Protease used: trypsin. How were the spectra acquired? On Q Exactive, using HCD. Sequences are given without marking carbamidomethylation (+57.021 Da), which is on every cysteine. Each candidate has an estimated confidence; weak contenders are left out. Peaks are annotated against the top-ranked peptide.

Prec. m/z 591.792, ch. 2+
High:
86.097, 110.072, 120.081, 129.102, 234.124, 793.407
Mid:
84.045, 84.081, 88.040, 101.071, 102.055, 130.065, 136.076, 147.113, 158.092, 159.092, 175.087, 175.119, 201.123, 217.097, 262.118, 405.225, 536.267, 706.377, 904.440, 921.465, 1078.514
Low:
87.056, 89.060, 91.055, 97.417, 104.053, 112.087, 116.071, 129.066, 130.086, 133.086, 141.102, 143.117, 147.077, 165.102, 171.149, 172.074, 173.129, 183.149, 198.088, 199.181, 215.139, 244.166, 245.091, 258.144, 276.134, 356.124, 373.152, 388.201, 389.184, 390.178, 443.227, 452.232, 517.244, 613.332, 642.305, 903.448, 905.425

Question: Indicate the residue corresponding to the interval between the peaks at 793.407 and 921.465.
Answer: Between the peaks lies a gap of 128.058, matching glutamine (Q), for which the residue mass is 128.059.

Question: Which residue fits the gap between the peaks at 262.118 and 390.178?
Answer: The difference is 128.060, which corresponds to glutamine (Q), residue mass 128.059.

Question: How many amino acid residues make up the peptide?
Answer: It contains 10 residues.

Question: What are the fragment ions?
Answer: 175.12: y1; 405.23: y3; 536.27: y4; 706.38: y6; 793.41: y7; 921.47: y8; 262.12: b2; 390.18: b3; 158.09: y1-NH3; 388.20: y3-NH3; 903.45: y8-H2O; 904.44: y8-NH3; 452.23: y8-H2O^2; 245.09: b2-NH3; 373.15: b3-NH3; 87.06: a1; 234.12: a2; 258.14: internal-SGL; 276.13: internal-FQ; 389.18: internal-SGLM; 84.05: Imm-Q-NH3; 86.10: Imm-L/I; 101.07: Imm-Q; 104.05: Imm-M; 112.09: Imm-R-NH3; 120.08: Imm-F

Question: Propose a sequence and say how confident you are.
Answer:
1) NFQSGLMMVR: 99%

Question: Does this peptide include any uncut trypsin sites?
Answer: There are none.

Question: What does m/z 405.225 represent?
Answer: m/z 405.225 = y3; the last 3 residues (MVR), charge 1+.